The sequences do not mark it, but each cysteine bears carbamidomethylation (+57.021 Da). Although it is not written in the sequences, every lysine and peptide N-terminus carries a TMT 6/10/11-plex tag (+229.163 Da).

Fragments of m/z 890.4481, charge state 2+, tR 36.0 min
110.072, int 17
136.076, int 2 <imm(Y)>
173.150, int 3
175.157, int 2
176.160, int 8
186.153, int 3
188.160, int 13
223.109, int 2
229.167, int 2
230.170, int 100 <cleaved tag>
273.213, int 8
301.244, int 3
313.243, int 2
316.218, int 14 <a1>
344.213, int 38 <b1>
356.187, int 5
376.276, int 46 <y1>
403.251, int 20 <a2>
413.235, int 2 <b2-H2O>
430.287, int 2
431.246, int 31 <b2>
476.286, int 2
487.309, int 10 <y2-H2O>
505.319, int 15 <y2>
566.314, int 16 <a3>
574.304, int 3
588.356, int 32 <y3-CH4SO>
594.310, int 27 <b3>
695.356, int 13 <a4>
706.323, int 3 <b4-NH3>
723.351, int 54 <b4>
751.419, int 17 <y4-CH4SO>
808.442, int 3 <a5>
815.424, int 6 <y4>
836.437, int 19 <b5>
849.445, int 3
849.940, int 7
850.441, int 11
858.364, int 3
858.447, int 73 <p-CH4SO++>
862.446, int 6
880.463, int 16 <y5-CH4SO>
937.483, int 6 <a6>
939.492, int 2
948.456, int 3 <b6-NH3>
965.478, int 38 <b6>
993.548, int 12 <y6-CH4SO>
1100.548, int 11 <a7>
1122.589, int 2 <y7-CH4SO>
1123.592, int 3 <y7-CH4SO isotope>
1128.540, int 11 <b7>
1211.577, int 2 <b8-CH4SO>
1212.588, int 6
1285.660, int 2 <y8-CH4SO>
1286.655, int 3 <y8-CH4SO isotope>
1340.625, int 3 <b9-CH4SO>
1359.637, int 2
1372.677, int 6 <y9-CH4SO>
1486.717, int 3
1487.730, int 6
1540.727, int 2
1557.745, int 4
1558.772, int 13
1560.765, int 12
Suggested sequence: NSYEIEYM[+15.9949]EK
Est. probability: 99%
Modifications: oxidation on M8
Formula: C73[13C]8H124N14[15N]2O26S
Theoretical neutral mass: 1778.8802 Da
Intensity explained: 81%
Bond coverage: 9 of 9
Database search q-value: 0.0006
Protein match: Transforming acidic coiled-coil-containing protein 2 (Tacc2, Q9JJG0)
Position in protein: 723-732
Observed mass: 1778.882 Da
Stretches of unproven order: none

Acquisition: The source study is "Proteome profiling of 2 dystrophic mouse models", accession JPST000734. Source organism: Mus musculus. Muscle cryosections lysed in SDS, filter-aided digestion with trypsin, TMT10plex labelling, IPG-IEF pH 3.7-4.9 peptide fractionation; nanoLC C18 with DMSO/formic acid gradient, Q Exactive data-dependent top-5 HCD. Conditions of this sample: strain: C57BL/6 background; material: tibialis anterior muscle; health: mixed: healthy and Duchenne muscular dystrophy models; time: 80 weeks of age; multiplexed genotypes: wild type, mdx, mdx52 (3 mice each); fraction: IEF fraction 38. Proteolytic enzyme: trypsin. The instrument was Q Exactive, and the fragmentation method was HCD.